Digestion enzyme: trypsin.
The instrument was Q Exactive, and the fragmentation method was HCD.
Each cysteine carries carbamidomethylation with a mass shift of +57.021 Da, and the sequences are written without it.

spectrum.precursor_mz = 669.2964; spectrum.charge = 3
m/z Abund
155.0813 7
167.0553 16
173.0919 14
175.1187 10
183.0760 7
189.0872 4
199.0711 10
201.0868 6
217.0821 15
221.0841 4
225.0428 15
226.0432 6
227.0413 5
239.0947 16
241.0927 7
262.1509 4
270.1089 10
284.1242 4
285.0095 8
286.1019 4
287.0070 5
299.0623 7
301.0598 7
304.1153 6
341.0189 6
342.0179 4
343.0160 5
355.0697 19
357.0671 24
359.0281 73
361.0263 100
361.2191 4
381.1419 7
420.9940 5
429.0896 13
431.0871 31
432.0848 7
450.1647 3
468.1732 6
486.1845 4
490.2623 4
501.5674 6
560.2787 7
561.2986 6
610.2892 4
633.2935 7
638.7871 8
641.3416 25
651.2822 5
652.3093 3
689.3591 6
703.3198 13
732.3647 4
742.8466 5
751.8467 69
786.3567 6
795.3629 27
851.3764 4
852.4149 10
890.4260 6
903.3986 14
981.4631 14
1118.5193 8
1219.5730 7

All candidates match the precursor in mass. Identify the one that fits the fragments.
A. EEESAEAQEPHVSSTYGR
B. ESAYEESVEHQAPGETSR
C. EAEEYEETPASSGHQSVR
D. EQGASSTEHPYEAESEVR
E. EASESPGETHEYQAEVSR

Option E. In terms of matched b and y ions, the counts are 1 for A, 3 for B, 4 for C, 2 for D and 16 for E.

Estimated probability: 0.99
Labelled peaks: 751.85: y13(2+), 795.36: y14(2+), 903.40: y16(2+), 981.46: y8, 173.09: a2, 703.32: y12(2+), 852.41: y7, 270.11: b3-H2O, 175.12: y1, 1118.52: y9, 183.08: b2-H2O, 1219.57: y10, 786.36: y14-H2O(2+), 689.36: y6, 304.12: internal SES, 561.30: y5, 201.09: b2, 742.85: y13-H2O(2+), 610.29: y10(2+), 851.38: y15-NH3(2+), 286.10: internal SES-H2O, 486.18: b5-H2O, 284.12: internal PGE, 490.26: y4, 361.22: y3, 262.15: y2